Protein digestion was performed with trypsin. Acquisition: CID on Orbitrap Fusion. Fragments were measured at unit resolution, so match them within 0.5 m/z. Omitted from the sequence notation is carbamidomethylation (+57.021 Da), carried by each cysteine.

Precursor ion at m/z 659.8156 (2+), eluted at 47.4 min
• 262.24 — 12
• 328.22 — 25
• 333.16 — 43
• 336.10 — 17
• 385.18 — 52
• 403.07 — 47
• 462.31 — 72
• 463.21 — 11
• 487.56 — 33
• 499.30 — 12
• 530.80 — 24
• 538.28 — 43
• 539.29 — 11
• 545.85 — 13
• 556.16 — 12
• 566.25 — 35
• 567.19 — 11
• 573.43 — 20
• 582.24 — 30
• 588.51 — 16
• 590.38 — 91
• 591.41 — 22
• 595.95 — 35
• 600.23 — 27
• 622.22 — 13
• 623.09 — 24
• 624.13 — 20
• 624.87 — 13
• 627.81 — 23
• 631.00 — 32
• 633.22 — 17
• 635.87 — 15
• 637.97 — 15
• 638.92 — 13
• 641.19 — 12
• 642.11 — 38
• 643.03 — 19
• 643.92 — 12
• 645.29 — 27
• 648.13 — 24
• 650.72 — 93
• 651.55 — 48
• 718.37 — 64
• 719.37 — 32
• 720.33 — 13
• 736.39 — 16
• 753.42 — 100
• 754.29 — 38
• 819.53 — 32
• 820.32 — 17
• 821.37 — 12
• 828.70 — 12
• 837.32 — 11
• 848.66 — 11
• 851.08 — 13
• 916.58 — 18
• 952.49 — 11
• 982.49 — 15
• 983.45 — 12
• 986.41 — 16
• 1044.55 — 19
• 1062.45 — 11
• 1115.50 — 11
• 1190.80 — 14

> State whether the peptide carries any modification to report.
Yes, the peptide has cyclisation to pyroglutamate on the N-terminus.

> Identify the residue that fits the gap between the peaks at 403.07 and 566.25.
The spacing comes out at 163.18. That corresponds to tyrosine (Y), residue mass 163.06.

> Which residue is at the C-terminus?
R, that is, arginine.

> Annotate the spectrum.
y2+ +SR 262.24 | y3+ +A 333.16 | y4+ +E 462.31 | y5+ +K 590.38 | y6+ +Y 753.42 | y7+ +Y 916.58 | y8++ +G 487.56 | y9++ +S 530.80 | b4+ 403.07 | b5+ +Y 566.25 | b8+ +YKE 986.41 | y6-NH3+ 736.39 | b3-H2O+ 328.22 | b4-H2O+ 385.18 | parent-H2O++ 650.72 | y4+ isotope 463.21 | b5+ isotope 567.19 | y5+ isotope 591.41 | y6+ isotope 754.29

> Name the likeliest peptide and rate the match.
  [Gln->pyro-Glu]-QFSGYYKEASR | high, 99%

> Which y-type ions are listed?
y2, y3, y4, y5, y6, y7, y8 and y9.

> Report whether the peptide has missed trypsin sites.
1 missed: after K7.

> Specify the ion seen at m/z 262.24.
The peak at m/z 262.24 belongs to y2+, i.e. the last 2 residues (SR), charge 1+.